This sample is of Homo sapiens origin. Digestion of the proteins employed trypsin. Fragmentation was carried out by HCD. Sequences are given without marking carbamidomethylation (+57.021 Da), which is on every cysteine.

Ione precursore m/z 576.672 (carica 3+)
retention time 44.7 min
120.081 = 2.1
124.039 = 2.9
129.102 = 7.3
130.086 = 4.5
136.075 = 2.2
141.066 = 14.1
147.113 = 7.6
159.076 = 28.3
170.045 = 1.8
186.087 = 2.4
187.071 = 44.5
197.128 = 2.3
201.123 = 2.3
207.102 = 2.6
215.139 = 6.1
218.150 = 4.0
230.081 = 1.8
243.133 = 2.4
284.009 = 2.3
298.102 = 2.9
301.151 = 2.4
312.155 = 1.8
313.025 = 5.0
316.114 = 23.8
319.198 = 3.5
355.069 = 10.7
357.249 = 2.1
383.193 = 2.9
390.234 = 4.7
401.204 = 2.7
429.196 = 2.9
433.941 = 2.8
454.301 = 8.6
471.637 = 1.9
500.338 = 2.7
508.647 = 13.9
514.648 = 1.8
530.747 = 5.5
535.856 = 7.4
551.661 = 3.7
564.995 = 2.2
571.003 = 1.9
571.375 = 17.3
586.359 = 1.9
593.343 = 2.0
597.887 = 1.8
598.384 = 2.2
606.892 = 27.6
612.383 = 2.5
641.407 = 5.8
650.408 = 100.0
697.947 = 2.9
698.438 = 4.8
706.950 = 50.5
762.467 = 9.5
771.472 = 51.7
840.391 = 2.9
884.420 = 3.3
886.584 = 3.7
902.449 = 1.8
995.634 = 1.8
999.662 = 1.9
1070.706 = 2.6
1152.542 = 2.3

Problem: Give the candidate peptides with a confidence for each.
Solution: GEELSAAAIKRIVATAK (secure, 99%)

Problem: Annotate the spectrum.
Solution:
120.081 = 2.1 n/a
124.039 = 2.9 n/a
129.102 = 7.3 y1-H2O
130.086 = 4.5 y1-NH3
136.075 = 2.2 n/a
141.066 = 14.1 n/a
147.113 = 7.6 y1
159.076 = 28.3 a2
170.045 = 1.8 n/a
186.087 = 2.4 n/a
187.071 = 44.5 b2
197.128 = 2.3 n/a
201.123 = 2.3 y2-NH3
207.102 = 2.6 n/a
215.139 = 6.1 internal EL-CO
218.150 = 4.0 y2
230.081 = 1.8 n/a
243.133 = 2.4 internal EL
284.009 = 2.3 n/a
298.102 = 2.9 b3-H2O
301.151 = 2.4 internal SAAA
312.155 = 1.8 n/a
313.025 = 5.0 n/a
316.114 = 23.8 b3
319.198 = 3.5 y3
355.069 = 10.7 n/a
357.249 = 2.1 n/a
383.193 = 2.9 n/a
390.234 = 4.7 y4
401.204 = 2.7 a4
429.196 = 2.9 b4
433.941 = 2.8 n/a
454.301 = 8.6 n/a
471.637 = 1.9 y14(3+)
500.338 = 2.7 y9(2+)
508.647 = 13.9 n/a
514.648 = 1.8 y15(3+)
530.747 = 5.5 n/a
535.856 = 7.4 y10(2+)
551.661 = 3.7 n/a
564.995 = 2.2 n/a
571.003 = 1.9 n/a
571.375 = 17.3 y11(2+)
586.359 = 1.9 n/a
593.343 = 2.0 n/a
597.887 = 1.8 y12-H2O(2+)
598.384 = 2.2 y12-NH3(2+)
606.892 = 27.6 y12(2+)
612.383 = 2.5 n/a
641.407 = 5.8 y13-H2O(2+)
650.408 = 100.0 y13(2+)
697.947 = 2.9 y14-H2O(2+)
698.438 = 4.8 y14-NH3(2+)
706.950 = 50.5 y14(2+)
762.467 = 9.5 y15-H2O(2+)
771.472 = 51.7 y15(2+)
840.391 = 2.9 n/a
884.420 = 3.3 n/a
886.584 = 3.7 y8
902.449 = 1.8 n/a
995.634 = 1.8 n/a
999.662 = 1.9 y9
1070.706 = 2.6 y10
1152.542 = 2.3 n/a